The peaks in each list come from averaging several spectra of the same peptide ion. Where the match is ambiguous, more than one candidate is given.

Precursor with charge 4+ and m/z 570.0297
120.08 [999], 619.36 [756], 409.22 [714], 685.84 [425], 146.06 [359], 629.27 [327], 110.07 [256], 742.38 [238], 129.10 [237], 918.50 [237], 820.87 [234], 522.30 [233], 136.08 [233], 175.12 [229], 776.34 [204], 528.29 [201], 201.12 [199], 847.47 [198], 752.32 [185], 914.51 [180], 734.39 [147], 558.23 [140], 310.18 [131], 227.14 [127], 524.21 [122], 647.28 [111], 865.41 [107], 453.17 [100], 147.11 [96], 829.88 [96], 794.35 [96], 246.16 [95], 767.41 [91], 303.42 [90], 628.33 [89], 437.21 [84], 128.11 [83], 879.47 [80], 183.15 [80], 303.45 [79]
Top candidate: EGKTC(+57.02)AFIDAEHALDPIYAR (0.99)
Molecular formula: C100H153N27O32S
Calculated monoisotopic mass: 2276.0896 Da
Matched intensity: 76%
Bond coverage: 13 of 19
Organism: Escherichia coli
Order not shown by the fragments: E1-A6, A10-E11
Explained peaks: 110.07 is immonium H; 120.08 is immonium F; 136.08 is immonium Y; 175.12 is y1; 246.16 is y2; 310.18 is y5++; 409.22 is y3; 437.21 is internal HALD; 453.17 is internal DAEH; 522.30 is y4; 528.29 is y9++; 558.23 is b5-H2O; 619.36 is y5; 628.33 is y11++; 629.27 is b6-H2O; 647.28 is b6; 685.84 is y12++; 734.39 is y6; 742.38 is y13++; 776.34 is b7-H2O; 794.35 is b7; 820.87 is b15-H2O++; 829.88 is b15++; 847.47 is y7; 918.50 is y8

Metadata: The sample originates from Escherichia coli. Fragmentation was done with HCD.